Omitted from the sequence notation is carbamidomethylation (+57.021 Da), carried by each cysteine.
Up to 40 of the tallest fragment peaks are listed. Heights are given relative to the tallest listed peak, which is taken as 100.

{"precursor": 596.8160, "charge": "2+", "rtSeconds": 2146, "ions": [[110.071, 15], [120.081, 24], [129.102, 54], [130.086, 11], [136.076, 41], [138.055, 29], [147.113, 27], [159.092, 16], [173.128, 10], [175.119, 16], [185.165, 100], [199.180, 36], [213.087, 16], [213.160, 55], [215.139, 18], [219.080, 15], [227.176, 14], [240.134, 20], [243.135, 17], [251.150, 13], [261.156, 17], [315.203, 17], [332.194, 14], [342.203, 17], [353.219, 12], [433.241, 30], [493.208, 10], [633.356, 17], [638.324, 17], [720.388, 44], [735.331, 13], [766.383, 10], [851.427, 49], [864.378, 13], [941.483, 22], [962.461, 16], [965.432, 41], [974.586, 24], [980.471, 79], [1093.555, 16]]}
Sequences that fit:
1. VLEM[+15.9949]ASITANK	0.99
Modifications: oxidation on M4
Theoretical neutral mass: 1191.6169 Da
Error: +0.4 ppm
Intensity explained: 54%
Bond coverage: 8 of 10
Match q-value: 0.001
Precursor neutral mass: 1191.617 Da
Stretches of unproven order: M4-A5, S6-I7
Fragment matches: y1-18 129.102 | y1-17 130.086 | y1 147.113 | a2 185.165 | b2 213.160 | internal IT 215.139 | internal M[+15.9949]A 219.080 | internal LE 243.135 | y2 261.156 | y3 332.194 | b3 342.203 | y4 433.241 | y6 633.356 | y8 851.427 | y9-18 962.461 | y9 980.471 | y10 1093.555

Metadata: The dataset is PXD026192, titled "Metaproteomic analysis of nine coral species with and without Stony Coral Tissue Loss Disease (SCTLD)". Experimental condition: organism: Dichocoenia stokesii; material: coral nubbin (tissue with skeleton). The proteins were cleaved with trypsin. Acquisition was done on Orbitrap Fusion Lumos.